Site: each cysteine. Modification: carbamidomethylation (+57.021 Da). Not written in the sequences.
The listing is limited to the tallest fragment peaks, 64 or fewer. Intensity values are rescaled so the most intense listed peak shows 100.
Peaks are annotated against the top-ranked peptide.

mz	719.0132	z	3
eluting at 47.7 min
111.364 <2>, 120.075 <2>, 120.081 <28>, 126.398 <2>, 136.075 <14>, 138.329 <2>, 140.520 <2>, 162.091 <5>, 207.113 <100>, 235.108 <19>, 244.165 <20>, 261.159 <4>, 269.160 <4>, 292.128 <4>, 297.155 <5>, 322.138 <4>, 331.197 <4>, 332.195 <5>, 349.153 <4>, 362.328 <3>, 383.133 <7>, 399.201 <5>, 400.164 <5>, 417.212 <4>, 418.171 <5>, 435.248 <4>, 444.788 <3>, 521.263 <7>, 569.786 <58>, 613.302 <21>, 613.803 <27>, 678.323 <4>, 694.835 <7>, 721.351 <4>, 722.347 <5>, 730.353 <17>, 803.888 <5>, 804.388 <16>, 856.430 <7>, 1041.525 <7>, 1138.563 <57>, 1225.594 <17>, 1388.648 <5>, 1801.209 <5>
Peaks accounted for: y2 244.165, y3 331.197, y8 856.430, y11^2+ 521.263, y12 1138.563, y12^2+ 569.786, y13 1225.594, y13^2+ 613.302, y14 1388.648, y14^2+ 694.835, y15^2+ 730.353, y16^2+ 803.888, b2 235.108, b3 292.128, b4 349.153, y15-H2O^2+ 721.351, b5-H2O 418.171, b7-H2O 678.323, a2 207.113, internal LF 261.159, internal AYS 322.138, internal LFA 332.195, imm. F 120.081, imm. Y 136.075, y13^2+ iso1 613.803
Sequence: SFGGSLFAYSPGGAHGMLSSPK
Estimated probability: 99%
Monoisotopic mass: 2154.0204 Da | Mass error: -1.2 ppm | Taxon: Homo sapiens | Measured neutral mass: 2154.018 Da

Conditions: Sample source (organism): Homo sapiens. Peptides were fragmented with HCD.